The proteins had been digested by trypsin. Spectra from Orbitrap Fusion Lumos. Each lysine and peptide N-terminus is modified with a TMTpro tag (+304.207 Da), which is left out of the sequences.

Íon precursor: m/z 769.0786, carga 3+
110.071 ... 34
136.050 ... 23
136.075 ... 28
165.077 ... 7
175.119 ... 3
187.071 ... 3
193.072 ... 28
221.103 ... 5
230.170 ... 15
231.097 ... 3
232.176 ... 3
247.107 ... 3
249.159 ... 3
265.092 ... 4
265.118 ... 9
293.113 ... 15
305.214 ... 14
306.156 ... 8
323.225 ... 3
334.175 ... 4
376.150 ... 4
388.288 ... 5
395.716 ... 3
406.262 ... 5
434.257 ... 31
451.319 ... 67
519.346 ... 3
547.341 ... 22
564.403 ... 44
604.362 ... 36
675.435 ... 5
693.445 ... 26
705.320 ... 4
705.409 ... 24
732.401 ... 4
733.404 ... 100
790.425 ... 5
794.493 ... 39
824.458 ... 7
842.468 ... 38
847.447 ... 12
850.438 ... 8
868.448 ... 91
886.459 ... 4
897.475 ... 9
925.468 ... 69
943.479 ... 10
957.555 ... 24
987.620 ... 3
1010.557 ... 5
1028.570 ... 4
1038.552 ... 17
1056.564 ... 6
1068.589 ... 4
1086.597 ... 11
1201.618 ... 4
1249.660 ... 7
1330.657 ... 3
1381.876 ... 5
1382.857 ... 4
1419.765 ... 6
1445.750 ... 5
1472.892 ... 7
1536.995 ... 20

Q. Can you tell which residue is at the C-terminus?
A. Lysine, written K.

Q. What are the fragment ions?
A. imm. H 110.07 | imm. Y 136.08 | int. GE 187.07 | int. TE 231.10 | int. YT-H2O 247.11 | int. YT 265.12 | int. YE 293.11 | cleaved tag 305.21 | int. GLY 334.18 | a1 406.26 | b1 434.26 | y1 451.32 | a2 519.35 | b2 547.34 | y2 564.40 | b3 604.36 | y3-H2O 675.44 | y3 693.45 | a4 705.41 | b4 733.40 | y4 794.49 | b5-H2O 868.45 | b5 886.46 | b6-H2O 925.47 | b6 943.48 | y5 957.56 | a7 1028.57 | b7-H2O 1038.55 | b7 1056.56 | y6-H2O 1068.59 | y6 1086.60 | b8-H2O 1201.62 | y7 1249.66 | b9-H2O 1330.66 | y9 1419.77

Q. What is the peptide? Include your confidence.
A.
1. ELGEH(+15.99)GLYEYTELK (confidence 90%)

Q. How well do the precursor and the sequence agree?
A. m/z calculated: 769.0784. Resulting error: +0.2 ppm.

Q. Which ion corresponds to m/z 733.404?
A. At m/z 733.404 the ion is b4, which denotes the first 4 residues (ELGE), charge 1+.

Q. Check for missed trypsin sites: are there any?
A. Missed cleavages: none.